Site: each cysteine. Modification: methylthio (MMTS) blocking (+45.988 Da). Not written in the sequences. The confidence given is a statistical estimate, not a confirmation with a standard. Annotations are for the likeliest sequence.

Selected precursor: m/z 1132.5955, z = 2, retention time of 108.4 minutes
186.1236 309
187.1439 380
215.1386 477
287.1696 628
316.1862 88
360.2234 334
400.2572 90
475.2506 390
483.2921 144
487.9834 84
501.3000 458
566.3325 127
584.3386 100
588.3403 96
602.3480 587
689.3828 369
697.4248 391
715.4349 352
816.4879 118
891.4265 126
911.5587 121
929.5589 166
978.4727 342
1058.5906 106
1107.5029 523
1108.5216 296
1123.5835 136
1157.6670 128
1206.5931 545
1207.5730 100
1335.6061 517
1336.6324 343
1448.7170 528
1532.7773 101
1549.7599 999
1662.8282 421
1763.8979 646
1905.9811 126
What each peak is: int GK 186.12, a2 187.14, b2 215.14, int TGK 287.17, b3 316.19, y3 360.22, int LTGK 400.26, y4 475.25, b5-H2O 483.29, b5 501.30, b6-H2O 584.34, y5 588.34, b6 602.35, y6 689.38, b7-H2O 697.42, b7 715.43, b8 816.49, y8 891.43, b9-H2O 911.56, b9 929.56, y9 978.47, b10 1058.59, y10 1107.50, precursor-H2O^2+ 1123.58, b11 1157.67, y11 1206.59, y12 1335.61, y13 1448.72, y14 1549.76, y15 1662.83, y16 1763.90
Ranked matches:
  TLTGKTITLEVESSDTIDNVK, 0.99
Molecular formula: C96H166N24O38; Mass error: -1.3 ppm

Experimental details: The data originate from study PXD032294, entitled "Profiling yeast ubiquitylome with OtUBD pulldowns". This one is from Saccharomyces cerevisiae. Conditions of this sample: material: whole cell lysate, affinity pulldown eluate; medium: YPD; time: mid-exponential phase. Digestion of the proteins employed trypsin. MS instrument: Q Exactive.